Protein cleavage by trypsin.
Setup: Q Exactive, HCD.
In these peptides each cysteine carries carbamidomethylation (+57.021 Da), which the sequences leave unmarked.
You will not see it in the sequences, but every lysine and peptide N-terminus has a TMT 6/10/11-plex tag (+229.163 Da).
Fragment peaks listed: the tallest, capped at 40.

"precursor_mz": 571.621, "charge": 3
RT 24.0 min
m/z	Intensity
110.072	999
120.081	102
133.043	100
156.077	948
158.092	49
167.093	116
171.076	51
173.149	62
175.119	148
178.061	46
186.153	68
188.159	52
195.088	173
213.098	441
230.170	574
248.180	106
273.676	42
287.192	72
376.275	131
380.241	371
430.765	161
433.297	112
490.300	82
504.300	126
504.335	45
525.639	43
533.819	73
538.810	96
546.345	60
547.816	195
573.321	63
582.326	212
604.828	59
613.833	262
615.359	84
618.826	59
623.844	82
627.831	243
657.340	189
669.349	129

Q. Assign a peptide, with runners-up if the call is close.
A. KGDTFSCM(+15.99)VGH (prob. 0.99)

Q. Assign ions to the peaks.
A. 156.077 y1, 213.098 y2, 380.241 b3 2+, 430.765 b4 2+, 504.300 b5 2+, 547.816 b6 2+, 627.831 b7 2+, 195.088 y2-H2O, 538.810 b6-H2O 2+, 618.826 b7-H2O 2+, 110.072 H immonium, 120.081 F immonium, 133.043 C(cam) immonium, 230.170 tag ion

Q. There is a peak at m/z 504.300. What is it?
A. That peak, m/z 504.300, is b5 2+: the first 5 residues (KGDTF), charge 2+.

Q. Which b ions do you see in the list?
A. b3, b4, b5, b6 and b7.

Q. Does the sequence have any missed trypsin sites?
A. n = 1; after K1.

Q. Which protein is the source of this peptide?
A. Immunoglobulin heavy constant alpha 1 (IGHA1, P01876), residues 307 to 317.